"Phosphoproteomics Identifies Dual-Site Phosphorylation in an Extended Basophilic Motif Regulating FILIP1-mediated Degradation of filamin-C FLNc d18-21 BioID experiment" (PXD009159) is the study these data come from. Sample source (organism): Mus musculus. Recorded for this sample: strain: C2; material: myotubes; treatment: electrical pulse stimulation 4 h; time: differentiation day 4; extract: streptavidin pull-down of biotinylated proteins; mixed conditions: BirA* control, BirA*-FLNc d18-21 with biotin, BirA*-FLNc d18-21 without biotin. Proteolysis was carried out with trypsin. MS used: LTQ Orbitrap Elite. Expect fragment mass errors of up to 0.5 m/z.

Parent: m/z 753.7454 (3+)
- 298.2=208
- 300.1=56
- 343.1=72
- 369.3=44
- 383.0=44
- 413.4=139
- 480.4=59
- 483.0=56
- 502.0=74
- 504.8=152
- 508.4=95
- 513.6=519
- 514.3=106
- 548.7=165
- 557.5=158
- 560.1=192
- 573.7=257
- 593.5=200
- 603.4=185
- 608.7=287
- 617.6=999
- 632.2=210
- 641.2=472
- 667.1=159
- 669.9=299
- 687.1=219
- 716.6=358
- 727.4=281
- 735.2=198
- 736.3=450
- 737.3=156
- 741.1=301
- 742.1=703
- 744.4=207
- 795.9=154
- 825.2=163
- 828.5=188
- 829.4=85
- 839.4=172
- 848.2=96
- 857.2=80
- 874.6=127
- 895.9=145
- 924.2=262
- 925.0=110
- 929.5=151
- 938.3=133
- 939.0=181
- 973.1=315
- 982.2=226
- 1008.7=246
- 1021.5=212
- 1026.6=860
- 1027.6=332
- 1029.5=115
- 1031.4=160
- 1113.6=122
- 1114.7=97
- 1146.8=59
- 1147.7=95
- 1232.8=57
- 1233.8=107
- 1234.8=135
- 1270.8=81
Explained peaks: y2 298.2, y3 413.4, y7 727.4, y8 828.5, y9 929.5, y10 1026.6, y11 1113.6, y11++ 557.5, y13++ 641.2, y14++ 669.9, y16++ 742.1, b4 480.4, b5 593.5, b12 1146.8, b12++ 573.7, b13 1233.8, b13++ 617.6, b15++ 716.6, b17++ 795.9, b18++ 839.4, b19++ 874.6, b20++ 924.2, y8 M+1 829.4, y10 M+1 1027.6, y11 M+1 1114.7
Sequence: TVIR[Label:13C(6)15N(4)]LPSGSGPASPTTGSAVDIR[Label:13C(6)15N(4)], probability 99%
Modified residues: a heavy SILAC label on R4 and a heavy SILAC label on R23 | Formula: C83[13C]12H163N21[15N]8O33 | Precursor mass error: +0.5 ppm | Explained intensity: 51% | Species: Mus musculus | Order taken from the database: T1-R4, P6-S7, G8-S9, P11-A12, I22-R23